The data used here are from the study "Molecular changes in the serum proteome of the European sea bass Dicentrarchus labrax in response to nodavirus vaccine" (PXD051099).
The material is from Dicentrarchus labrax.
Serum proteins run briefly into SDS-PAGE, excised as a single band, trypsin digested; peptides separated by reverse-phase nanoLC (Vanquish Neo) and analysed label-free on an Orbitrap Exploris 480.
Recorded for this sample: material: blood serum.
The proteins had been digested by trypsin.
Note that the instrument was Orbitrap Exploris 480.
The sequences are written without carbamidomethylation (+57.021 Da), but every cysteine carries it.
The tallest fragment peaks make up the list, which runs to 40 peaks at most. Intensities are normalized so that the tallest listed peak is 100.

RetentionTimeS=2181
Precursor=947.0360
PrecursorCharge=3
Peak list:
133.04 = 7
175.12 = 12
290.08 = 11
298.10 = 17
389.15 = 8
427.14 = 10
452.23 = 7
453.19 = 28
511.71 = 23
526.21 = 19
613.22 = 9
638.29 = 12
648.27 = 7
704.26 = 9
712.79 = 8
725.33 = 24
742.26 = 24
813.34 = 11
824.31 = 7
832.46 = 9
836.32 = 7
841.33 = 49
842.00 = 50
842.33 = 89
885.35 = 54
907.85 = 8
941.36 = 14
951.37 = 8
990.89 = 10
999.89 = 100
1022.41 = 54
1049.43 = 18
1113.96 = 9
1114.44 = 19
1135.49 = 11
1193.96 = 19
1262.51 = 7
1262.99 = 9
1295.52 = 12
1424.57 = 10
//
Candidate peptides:
1) WEHCEVPSCTEECIHCSGENYR (99%)
Chemical formula: C115H167N35O42S4 | Theoretical neutral mass: 2838.0891 Da | Precursor mass error: -1.0 ppm | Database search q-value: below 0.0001 | Protein: Plasminogen (plg, A0A8C4EPU0) | Protein positions: 173-194 | Organism: Dicentrarchus labrax
Fragment assignments: 175.12 (y1); 452.23 (y3); 638.29 (y5); 725.33 (y6); 885.35 (y7); 1022.41 (y8); 511.71 (y8^2); 1135.49 (y9); 1295.52 (y10); 648.27 (y10^2); 1424.57 (y11); 712.79 (y11^2); 907.85 (y14^2); 951.37 (y15^2); 999.89 (y16^2); 1049.43 (y17^2); 1113.96 (y18^2); 1193.96 (y19^2); 453.19 (b3); 613.22 (b4); 742.26 (b5); 841.33 (b6); 990.89 (y16-H2O^2); 813.34 (a6); 941.36 (precursor-NH3^3); 290.08 (internal CE); 298.10 (internal HC); 389.15 (internal CEV); 427.14 (internal EHC); 526.21 (internal HCEV); 704.26 (internal PSCTEE); 133.04 (imm. C(cam))